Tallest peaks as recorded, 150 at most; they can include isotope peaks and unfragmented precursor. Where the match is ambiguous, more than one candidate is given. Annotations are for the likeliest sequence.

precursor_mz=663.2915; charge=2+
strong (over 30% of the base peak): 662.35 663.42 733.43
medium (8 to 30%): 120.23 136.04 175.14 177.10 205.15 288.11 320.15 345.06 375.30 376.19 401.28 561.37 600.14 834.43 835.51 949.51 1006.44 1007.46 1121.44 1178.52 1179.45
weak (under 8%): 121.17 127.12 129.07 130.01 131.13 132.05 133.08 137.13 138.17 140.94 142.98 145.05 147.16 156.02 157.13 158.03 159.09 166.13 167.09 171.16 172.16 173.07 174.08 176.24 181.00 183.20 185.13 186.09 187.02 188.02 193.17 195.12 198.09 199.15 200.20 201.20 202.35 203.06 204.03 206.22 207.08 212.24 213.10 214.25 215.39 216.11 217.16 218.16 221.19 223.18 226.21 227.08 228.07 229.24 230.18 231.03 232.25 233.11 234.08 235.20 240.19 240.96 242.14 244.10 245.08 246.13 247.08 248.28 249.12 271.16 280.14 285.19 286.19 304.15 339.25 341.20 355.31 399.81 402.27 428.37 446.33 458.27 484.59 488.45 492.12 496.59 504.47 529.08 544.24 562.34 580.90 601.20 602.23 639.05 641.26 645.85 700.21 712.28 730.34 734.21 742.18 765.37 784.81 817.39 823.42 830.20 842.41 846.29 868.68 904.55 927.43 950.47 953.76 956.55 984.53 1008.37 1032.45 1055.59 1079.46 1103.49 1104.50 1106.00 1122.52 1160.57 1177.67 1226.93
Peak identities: 733.43 is y6, 175.14 is y1, 834.43 is y7, 1178.52 is y11, 1121.44 is y10, 1006.44 is y9, 177.10 is a2, 375.30 is y3, 561.37 is y4, 205.15 is b2, 835.51 is y7 iso1, 320.15 is b3, 1179.45 is y11 iso1, 949.51 is y8, 1007.46 is y9 iso1, 304.15 is y2, 286.19 is y2-H2O, 817.39 is y7-NH3, 157.13 is y1-H2O, 562.34 is y4 iso1, 159.09 is W immonium, 492.12 is b5, 765.37 is b8, 950.47 is y8 iso1, 544.24 is y4-NH3, 1122.52 is y10 iso1, 187.02 is b2-H2O, 1103.49 is y10-H2O
Match: FGDGDTATWAER, secure
Bond coverage: 10 of 11 | Observed mass: 1324.568 Da

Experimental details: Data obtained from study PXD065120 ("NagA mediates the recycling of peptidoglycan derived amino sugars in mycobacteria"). The sample derives from Mycolicibacterium smegmatis. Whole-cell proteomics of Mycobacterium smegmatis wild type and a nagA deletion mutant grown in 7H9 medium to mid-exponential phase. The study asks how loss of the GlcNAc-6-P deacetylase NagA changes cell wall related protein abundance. Experimental condition: material: whole cells; medium: Middlebrook 7H9; time: mid-exponential phase (OD600 0.8); genotype: wild type. The digest was prepared with trypsin. These spectra were measured on Orbitrap Fusion. Fragment m/z values are accurate only to about 0.5.